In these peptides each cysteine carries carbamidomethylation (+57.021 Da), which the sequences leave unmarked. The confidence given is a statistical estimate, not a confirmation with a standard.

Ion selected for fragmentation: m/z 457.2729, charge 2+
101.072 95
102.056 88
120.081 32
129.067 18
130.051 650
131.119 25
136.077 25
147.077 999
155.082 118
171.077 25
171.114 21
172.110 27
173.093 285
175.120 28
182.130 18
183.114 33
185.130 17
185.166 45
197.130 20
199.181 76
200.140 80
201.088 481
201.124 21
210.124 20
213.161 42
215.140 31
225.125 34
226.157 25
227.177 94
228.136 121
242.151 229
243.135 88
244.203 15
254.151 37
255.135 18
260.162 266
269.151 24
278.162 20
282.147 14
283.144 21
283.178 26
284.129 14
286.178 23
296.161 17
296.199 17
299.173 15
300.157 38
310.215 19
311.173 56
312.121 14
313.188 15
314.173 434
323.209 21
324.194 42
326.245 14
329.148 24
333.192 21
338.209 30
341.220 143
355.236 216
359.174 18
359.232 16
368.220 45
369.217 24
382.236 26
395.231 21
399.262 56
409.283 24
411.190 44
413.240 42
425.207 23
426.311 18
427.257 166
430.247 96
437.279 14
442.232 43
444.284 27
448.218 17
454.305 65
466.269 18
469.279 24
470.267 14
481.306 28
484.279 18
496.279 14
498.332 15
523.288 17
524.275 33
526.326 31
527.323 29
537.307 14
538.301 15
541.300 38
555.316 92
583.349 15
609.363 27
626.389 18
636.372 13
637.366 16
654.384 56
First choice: AELLQVLQ
Estimated confidence: very high
Theoretical neutral mass: 912.5280 Da; Intensity explained: 74%; Bonds covered: 6 of 7; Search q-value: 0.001; From protein: Basement membrane-specific heparan sulfate proteoglycan core protein (HSPG2, P98160); Position in protein: 680-687; Measured neutral mass: 912.531 Da; Peptide ends: one end was not made by the enzyme; Order not shown by the fragments: A1-E2
Matched peaks: 101.072 -> imm. Q | 102.056 -> imm. E | 129.067 -> y1-18 | 130.051 -> y1-17 | 147.077 -> y1 | 173.093 -> a2 | 185.166 -> internal VL-28 | 199.181 -> internal LL-28 | 200.140 -> internal QV-28 | 201.088 -> b2 | 213.161 -> internal VL | 227.177 -> internal LL | 228.136 -> internal QV | 242.151 -> y2-18 | 243.135 -> y2-17 | 260.162 -> y2 | 286.178 -> a3 | 296.161 -> b3-18 | 314.173 -> b3 | 341.220 -> y3-18 | 355.236 -> internal LLQ | 359.232 -> y3 | 399.262 -> a4 | 427.257 -> b4 | 454.305 -> internal LLQV | 469.279 -> y4-18 | 470.267 -> y4-17 | 484.279 -> internal ELLQ | 527.323 -> a5 | 537.307 -> b5-18 | 555.316 -> b5 | 583.349 -> y5-17 | 626.389 -> a6 | 636.372 -> b6-18 | 654.384 -> b6

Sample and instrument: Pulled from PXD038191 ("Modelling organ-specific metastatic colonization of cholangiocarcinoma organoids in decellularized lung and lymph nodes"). Species of origin: Homo sapiens. Recorded for this sample: material: decellularized lung tissue. Enzymatic digestion was performed using trypsin. Fragment spectra were generated by HCD and measured on Orbitrap Fusion Lumos.